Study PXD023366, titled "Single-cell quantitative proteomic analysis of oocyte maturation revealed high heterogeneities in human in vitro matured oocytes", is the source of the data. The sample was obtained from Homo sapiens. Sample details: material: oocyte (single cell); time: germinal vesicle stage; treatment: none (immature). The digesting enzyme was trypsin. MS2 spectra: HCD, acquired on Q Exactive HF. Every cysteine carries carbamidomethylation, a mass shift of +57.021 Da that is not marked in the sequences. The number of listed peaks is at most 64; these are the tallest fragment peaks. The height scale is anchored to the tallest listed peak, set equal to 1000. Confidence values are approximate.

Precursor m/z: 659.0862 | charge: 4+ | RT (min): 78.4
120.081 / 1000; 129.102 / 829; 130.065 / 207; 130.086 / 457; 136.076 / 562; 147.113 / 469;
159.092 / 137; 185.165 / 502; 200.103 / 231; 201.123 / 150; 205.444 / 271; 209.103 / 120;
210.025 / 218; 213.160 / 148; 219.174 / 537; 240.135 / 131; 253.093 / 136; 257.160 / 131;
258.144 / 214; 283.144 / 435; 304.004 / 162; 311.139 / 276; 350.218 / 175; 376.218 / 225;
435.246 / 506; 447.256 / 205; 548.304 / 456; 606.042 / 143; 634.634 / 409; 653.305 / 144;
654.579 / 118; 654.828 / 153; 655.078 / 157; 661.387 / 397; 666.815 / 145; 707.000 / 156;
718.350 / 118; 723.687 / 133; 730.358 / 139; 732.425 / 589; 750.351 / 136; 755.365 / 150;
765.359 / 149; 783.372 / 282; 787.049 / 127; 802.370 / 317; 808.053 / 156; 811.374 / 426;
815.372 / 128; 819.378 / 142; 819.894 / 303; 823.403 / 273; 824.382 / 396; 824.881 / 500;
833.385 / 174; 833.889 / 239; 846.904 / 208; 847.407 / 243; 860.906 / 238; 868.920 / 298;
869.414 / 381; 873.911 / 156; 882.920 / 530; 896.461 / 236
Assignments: 147.113 y1; 376.218 y3; 447.256 y4; 548.304 y5; 661.387 y6; 732.425 y7; 435.246 y8(2+); 819.894 y15(2+); 723.687 y20(3+); 606.042 y22(4+); 213.160 b2; 350.218 b3; 783.372 b7; 896.461 b8; 666.815 b12(2+); 833.385 b15(2+); 882.920 b16(2+); 634.634 b17(3+); 787.049 b22(3+); 129.102 y1-18; 130.086 y1-17; 257.160 y2-18; 258.144 y2-17; 765.359 b7-18; 824.382 b15-18(2+); 824.881 b15-17(2+); 873.911 b16-18(2+); 185.165 a2; 654.579 precursor-18(4+); 654.828 precursor-17(4+); 201.123 int TV; 209.103 int HA; 253.093 int HD; 120.081 immonium F; 655.078 precursor-17(4+) M+1; 833.889 b15(2+) M+1
Proposed peptides:
1. VIHDNFGIVEGLMTTVHAITATQK, carrying a potassium ion in place of a proton (+37.956 Da) at an undetermined site (confidence 0.90)